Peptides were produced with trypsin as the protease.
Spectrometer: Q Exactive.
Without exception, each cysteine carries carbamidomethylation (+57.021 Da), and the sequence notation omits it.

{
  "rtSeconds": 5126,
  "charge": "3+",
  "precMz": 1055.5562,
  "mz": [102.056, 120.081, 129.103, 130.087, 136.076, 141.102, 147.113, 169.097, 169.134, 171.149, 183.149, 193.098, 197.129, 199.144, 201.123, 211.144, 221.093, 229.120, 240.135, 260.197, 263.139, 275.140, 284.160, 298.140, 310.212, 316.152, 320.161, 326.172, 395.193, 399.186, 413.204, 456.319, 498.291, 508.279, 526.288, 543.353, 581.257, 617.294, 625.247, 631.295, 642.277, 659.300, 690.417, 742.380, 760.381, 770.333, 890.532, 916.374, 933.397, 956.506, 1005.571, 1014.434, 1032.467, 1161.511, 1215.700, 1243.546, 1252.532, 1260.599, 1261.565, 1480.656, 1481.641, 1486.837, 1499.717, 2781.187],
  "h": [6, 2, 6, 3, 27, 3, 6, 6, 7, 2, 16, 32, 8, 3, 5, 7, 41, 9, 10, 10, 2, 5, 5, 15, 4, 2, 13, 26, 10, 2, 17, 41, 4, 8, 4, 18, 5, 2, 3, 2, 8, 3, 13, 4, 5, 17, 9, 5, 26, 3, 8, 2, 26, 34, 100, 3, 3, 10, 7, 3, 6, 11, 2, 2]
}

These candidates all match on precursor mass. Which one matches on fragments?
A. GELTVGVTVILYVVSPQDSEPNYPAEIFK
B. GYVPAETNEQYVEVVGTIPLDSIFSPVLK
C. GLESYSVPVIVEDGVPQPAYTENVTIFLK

B; GYVPAETNEQYVEVVGTIPLDSIFSPVLK.

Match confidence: near certain, 99%
Annotation:
| m/z | ion |
|---|---|
| 102.06 | imm E |
| 120.08 | imm F |
| 129.10 | y1-H2O |
| 130.09 | y1-NH3 |
| 136.08 | imm Y |
| 141.10 | int. PA-CO |
| 147.11 | y1 |
| 169.10 | int. PA |
| 169.13 | int. VP-CO |
| 171.15 | int. VV-CO |
| 183.15 | int. IP-CO |
| 193.10 | a2 |
| 197.13 | int. VP |
| 199.14 | int. VV |
| 201.12 | int. SI |
| 211.14 | int. IP |
| 221.09 | b2 |
| 229.12 | int. VE |
| 260.20 | y2 |
| 263.14 | int. YV |
| 284.16 | int. SPV |
| 298.14 | int. PAE |
| 310.21 | int. PVL |
| 316.15 | int. LDS |
| 320.16 | b3 |
| 326.17 | int. PLD |
| 399.19 | int. PAET |
| 413.20 | int. PLDS |
| 456.32 | y4 |
| 526.29 | int. PLDSI |
| 543.35 | y5 |
| 617.29 | b6 |
| 642.28 | int. PAETNE |
| 690.42 | y6 |
| 890.53 | y8 |
| 1005.57 | y9 |
| 1215.70 | y11 |
| 1252.53 | b11 |
| 1480.66 | b13 |
| 1486.84 | y14 |